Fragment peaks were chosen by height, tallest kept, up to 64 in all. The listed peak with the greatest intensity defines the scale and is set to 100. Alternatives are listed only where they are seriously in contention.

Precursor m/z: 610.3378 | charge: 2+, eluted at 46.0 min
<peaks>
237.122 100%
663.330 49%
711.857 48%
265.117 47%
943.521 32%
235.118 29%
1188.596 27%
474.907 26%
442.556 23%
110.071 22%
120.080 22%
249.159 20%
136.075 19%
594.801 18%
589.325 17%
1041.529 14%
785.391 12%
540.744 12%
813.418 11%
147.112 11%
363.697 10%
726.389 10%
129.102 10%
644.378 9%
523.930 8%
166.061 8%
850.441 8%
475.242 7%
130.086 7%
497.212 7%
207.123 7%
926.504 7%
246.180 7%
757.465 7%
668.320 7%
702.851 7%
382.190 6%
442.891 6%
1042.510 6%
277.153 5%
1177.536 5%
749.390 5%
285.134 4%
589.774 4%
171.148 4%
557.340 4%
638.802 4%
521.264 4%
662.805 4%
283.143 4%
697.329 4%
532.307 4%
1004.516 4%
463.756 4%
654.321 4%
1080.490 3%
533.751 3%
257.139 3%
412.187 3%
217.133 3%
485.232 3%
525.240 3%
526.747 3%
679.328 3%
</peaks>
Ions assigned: 557.34 (y5) | 644.38 (y6) | 757.47 (y7) | 943.52 (y9) | 277.15 (b2) | 663.33 (b6) | 926.50 (y9-17) | 463.76 (y9-17^2) | 249.16 (a2) | 136.08 (Y immonium)
Suggested sequence: YIGEISPTALR
Estimated confidence: very weak
Also possible: none close
Measured neutral mass: 1218.661 Da

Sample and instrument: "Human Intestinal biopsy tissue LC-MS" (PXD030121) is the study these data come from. Biological source: Homo sapiens. Recorded for this sample: material: colon biopsy tissue; clinical group: severe ulcerative colitis; treatment: none (no infliximab history). Proteins were digested with trypsin. Mass spectrometer: Orbitrap Exploris 480. Fragmentation method: HCD.